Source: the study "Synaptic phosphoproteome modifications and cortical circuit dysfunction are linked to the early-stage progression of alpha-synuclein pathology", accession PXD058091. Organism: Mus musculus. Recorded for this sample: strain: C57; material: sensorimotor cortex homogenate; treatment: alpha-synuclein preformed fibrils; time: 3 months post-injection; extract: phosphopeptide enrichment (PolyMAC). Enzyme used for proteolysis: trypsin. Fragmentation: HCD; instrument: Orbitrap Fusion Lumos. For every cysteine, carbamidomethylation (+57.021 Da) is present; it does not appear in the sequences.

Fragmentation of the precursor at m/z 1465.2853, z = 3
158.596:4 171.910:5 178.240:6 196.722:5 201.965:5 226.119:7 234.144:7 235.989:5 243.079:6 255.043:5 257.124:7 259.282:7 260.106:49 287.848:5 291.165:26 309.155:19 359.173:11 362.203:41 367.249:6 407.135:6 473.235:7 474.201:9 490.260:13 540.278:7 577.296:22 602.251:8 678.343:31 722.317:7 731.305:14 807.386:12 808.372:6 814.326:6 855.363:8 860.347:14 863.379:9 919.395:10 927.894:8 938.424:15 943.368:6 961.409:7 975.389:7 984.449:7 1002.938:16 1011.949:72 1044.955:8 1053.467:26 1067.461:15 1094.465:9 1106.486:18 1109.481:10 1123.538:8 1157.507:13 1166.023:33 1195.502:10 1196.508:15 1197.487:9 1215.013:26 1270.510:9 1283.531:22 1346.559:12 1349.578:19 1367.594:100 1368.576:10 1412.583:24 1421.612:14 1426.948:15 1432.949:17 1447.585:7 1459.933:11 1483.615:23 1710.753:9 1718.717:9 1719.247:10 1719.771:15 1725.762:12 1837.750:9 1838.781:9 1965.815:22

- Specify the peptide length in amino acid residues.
  38 residues long.

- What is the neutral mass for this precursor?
  4392.834 Da, found by subtracting 1.00728 from the m/z and multiplying the difference by 3.

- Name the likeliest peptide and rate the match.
  MQVDQEEPHTEEQQQQPQT[Phospho]PAENKAESEEMETSQAGSK [near certain, 99%]

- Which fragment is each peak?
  {"226.119": "internal-QP", "234.144": "y2", "243.079": "b2-17", "257.124": "internal-QQ", "260.106": "b2", "291.165": "y3", "359.173": "b3", "362.203": "y4", "407.135": "internal-PQT[Phospho]", "473.235": "y5-17", "474.201": "b4", "490.260": "y5", "540.278": "internal-PAENK", "577.296": "y6", "602.251": "b5", "678.343": "y7", "731.305": "b6", "807.386": "y8", "855.363": "b14^2", "860.347": "b7", "863.379": "y16^2", "919.395": "b15^2", "927.894": "y17^2", "938.424": "y9", "1002.938": "y19-18^2", "1011.949": "y19^2", "1053.467": "y20-98^2", "1067.461": "y10", "1094.465": "b9", "1166.023": "y22-98^2", "1195.502": "b10", "1196.508": "y11", "1215.013": "y22^2", "1270.510": "b21^2", "1283.531": "y12", "1412.583": "y13", "1447.585": "b24-17^2", "1483.615": "y14", "1719.247": "y30^2", "1725.762": "y16", "1837.750": "b15", "1965.815": "b16"}